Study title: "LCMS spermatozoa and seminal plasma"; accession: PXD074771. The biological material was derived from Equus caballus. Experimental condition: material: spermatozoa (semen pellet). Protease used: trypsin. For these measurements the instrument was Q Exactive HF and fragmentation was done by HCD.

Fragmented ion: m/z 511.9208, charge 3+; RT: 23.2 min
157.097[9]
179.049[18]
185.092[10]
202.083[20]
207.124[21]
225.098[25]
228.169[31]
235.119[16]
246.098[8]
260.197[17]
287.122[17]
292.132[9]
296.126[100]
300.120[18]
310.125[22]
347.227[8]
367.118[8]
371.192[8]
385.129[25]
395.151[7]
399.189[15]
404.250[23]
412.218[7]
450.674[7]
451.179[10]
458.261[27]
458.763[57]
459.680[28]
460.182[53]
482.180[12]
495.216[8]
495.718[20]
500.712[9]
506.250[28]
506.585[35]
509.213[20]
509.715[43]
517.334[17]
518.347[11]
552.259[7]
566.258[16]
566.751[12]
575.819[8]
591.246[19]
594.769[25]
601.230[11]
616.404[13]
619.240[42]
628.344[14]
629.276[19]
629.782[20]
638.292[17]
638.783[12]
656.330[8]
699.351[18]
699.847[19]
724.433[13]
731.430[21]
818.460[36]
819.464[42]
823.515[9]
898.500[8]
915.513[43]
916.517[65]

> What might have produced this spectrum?
HSC[+57.0215]PHPSDVLGSLK
Confidence in the match: confident, 99%

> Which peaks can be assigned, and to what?
y9 at 915.51, b5 at 619.24, y8 at 818.46, parent-NH3(3+)+i at 506.59, b8(2+) at 459.68, parent-NH3(3+) at 506.25, y9(2+) at 458.26, b2 at 225.10, b3 at 385.13, y4 at 404.25, b5(2+) at 310.13, y7 at 731.43, b9(2+) at 509.21, a5 at 591.25, PSD internal at 300.12, y2 at 260.20, y5 at 517.33, PSDV internal at 399.19, y6 at 616.40, b4 at 482.18, b5-H2O at 601.23, y3 at 347.23, b3-H2O at 367.12, b8-H2O(2+) at 450.67, C[+57.0215]PH internal at 395.15